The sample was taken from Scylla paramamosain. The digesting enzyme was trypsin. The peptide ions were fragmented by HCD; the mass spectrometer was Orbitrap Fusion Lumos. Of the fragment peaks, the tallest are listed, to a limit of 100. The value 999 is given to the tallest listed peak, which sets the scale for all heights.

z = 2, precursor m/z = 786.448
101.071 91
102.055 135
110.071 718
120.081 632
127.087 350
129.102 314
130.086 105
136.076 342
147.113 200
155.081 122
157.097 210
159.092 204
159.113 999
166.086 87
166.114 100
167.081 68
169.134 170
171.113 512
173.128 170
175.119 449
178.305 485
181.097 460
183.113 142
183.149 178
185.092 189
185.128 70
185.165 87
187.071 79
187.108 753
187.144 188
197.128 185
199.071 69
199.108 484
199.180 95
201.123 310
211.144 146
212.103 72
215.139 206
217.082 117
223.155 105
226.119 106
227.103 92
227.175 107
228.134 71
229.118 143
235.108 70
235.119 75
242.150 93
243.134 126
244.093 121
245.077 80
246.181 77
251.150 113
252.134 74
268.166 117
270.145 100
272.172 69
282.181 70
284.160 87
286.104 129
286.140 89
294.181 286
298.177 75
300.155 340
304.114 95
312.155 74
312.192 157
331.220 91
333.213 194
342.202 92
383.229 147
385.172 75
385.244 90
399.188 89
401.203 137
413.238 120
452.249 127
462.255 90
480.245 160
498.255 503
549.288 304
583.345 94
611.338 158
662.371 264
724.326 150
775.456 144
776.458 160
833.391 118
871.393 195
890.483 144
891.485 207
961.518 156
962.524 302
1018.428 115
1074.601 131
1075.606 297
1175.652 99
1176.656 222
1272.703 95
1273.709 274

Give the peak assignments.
[(102.055, "immonium E"), (129.102, "y1-H2O"), (130.086, "y1-NH3"), (147.113, "y1"), (159.113, "a2"), (187.108, "b2"), (246.181, "y2"), (282.181, "b3-H2O"), (286.104, "int. SES-H2O"), (294.181, "int. IPT-H2O"), (300.155, "int. LAD"), (304.114, "int. SES"), (312.192, "int. IPT"), (333.213, "y3"), (342.202, "int. DIL"), (383.229, "int. PTLA"), (401.203, "int. TLAD"), (413.238, "int. LADI"), (462.255, "y4"), (498.255, "int. PTLAD"), (549.288, "y5"), (611.338, "int. PTLADI"), (662.371, "y6"), (775.456, "y7"), (890.483, "y8"), (961.518, "y9"), (1074.601, "y10"), (1175.652, "y11"), (1272.703, "y12")]

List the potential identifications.
SVIPTLADILSESVK
How sure: secure, 99%

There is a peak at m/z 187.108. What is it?
It is b2 at m/z 187.108: the first 2 residues (SV), charge 1+.

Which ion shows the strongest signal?
m/z 159.113, ion a2, the first 2 residues (SV), charge 1+, minus CO.

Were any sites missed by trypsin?
No missed cleavages.

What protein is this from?
V-type proton ATPase subunit H (O3P69_010404, A0AAW0TSM3), residues 252 to 266.